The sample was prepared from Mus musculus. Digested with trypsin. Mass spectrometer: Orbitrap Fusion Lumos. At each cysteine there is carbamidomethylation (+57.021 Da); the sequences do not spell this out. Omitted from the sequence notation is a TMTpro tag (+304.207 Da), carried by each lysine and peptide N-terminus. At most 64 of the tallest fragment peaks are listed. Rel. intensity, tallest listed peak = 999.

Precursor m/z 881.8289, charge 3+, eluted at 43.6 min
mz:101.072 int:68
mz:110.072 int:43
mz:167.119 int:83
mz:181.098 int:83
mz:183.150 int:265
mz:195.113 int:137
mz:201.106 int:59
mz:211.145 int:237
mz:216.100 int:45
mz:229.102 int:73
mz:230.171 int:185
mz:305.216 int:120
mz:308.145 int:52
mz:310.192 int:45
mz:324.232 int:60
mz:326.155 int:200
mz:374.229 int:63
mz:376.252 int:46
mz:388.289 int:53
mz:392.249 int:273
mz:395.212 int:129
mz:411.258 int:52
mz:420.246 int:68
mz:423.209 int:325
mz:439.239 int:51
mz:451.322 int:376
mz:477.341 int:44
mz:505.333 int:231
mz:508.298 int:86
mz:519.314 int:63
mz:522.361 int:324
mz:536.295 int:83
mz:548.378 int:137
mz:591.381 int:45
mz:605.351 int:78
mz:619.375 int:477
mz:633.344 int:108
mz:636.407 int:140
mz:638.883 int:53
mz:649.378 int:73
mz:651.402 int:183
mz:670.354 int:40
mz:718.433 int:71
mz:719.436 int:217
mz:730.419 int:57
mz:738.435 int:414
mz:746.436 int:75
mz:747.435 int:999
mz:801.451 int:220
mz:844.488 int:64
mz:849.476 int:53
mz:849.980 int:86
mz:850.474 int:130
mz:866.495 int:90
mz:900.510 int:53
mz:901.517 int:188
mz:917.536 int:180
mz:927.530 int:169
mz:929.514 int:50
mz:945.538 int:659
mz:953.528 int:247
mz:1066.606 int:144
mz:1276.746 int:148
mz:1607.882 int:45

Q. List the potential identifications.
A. SLNQPTPPPMPILSQSEAK, probability 0.99

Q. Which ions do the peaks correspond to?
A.
- b4, 747.435
- b6, 945.538
- b3, 619.375
- y4, 738.435
- y1, 451.322
- internal PPPM, 423.209
- y2, 522.361
- b1, 392.249
- internal PI-CO, 183.150
- y6, 953.528
- internal PI, 211.145
- b2, 505.333
- y12(2+), 801.451
- a4, 719.436
- internal PPM, 326.155
- y3, 651.402
- a6, 917.536
- b6-H2O, 927.530
- y9, 1276.746
- y7, 1066.606
- internal PP, 195.113
- cleaved tag, 305.216
- internal PPPMPI, 633.344
- y5, 866.495
- y13(2+), 849.980
- internal PP-CO, 167.119
- internal PPMPI, 536.295
- internal PM, 229.102
- internal PPMPIL, 649.378
- imm(Q), 101.072
- b5, 844.488
- internal PIL, 324.232
- internal PM-CO, 201.106
- y5-NH3, 849.476
- y9(2+), 638.883
- y14(2+), 900.510
- internal PMPI, 439.239
- a3, 591.381
- internal SQ, 216.100
- a2, 477.341